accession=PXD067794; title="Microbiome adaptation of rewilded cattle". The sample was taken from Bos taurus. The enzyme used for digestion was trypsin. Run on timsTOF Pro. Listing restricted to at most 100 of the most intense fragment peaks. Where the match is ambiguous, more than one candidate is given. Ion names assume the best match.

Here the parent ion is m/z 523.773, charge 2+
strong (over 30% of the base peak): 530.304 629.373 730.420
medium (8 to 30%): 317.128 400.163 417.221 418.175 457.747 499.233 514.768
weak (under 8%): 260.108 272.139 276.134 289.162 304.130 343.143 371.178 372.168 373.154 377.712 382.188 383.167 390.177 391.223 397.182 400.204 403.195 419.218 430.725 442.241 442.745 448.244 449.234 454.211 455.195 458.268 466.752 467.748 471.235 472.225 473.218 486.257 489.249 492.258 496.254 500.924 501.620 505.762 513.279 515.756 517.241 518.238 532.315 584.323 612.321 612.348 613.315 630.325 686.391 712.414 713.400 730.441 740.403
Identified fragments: 530.304 -> y4, 730.420 -> y6, 629.373 -> y5, 417.221 -> y3, 499.233 -> b5-H2O, 514.768 -> parent-H2O 2+, 400.163 -> b4-H2O, 418.175 -> b4, 457.747 -> y7-H2O 2+, 317.128 -> b3, 489.249 -> a5, 517.241 -> b5, 466.752 -> y7 2+, 486.257 -> y8-H2O 2+, 289.162 -> y2, 713.400 -> y6-NH3, 513.279 -> y4-NH3, 272.139 -> y2-NH3, 276.134 -> internal W(ox)T-CO, 712.414 -> y6-H2O, 304.130 -> internal W(ox)T, 630.325 -> b6, 390.177 -> a4, 612.348 -> y5-NH3, 403.195 -> internal W(ox)TV
Top candidate: GGW(ox)TVIQNR (fairly confident)
Mods: oxidation on W3
Elemental formula: C45H71N15O14
Matched intensity: 82%